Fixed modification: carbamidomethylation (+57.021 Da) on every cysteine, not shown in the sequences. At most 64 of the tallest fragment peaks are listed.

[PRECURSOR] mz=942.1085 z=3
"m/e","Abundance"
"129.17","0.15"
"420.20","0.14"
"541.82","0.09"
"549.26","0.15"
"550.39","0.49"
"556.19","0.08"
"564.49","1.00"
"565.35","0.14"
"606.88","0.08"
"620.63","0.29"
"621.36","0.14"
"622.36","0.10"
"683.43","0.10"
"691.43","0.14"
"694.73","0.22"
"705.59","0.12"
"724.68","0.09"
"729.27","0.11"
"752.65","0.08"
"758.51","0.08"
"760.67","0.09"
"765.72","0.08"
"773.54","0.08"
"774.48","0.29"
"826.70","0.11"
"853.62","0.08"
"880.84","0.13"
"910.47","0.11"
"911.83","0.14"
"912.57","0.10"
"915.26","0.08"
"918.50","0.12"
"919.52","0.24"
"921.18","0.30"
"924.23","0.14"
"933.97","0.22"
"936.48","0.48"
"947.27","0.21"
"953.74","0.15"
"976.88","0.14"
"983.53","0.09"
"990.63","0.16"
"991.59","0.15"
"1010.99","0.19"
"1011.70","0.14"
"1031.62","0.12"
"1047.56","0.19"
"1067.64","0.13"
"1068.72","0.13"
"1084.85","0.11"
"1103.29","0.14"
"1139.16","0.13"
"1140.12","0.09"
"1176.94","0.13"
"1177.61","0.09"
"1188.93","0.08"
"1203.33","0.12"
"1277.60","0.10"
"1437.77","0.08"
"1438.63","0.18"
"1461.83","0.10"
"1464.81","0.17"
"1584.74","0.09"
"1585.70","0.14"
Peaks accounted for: [(420.20, "y3"), (549.26, "y4"), (691.43, "y6"), (1047.56, "y9"), (1277.60, "y11"), (1437.77, "y12"), (1584.74, "y13"), (953.74, "y16++"), (1068.72, "y18++"), (919.52, "b8"), (990.63, "b9"), (564.49, "b10++"), (694.73, "b12++"), (774.48, "b13++"), (550.39, "b14+++"), (947.27, "b16++"), (1067.64, "b18++"), (1103.29, "b19++"), (1203.33, "b21++"), (765.72, "b13-H2O++"), (1010.99, "y17++ or b17++"), (936.48, "precursor-H2O+++")]
Best hit: VRGFTQDDAHIFCTEDQLAAECLK, 99%
Precursor mass error: +2.9 ppm
Matched intensity: 49%
Bonds covered: 14 of 23
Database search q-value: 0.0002
Protein's organism: Methylorubrum extorquens
Residues the ladder does not order: V1-Q6, Q17-L18, C22-K24

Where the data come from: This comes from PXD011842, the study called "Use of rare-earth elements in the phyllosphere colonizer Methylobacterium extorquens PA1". This one is from Methylorubrum extorquens PA1. Conditions of this sample: strain: PA1; material: bacterial cells. Digest: trypsin. MS instrument: Orbitrap Fusion | fragmentation: HCD. Fragment m/z values are accurate only to about 0.5.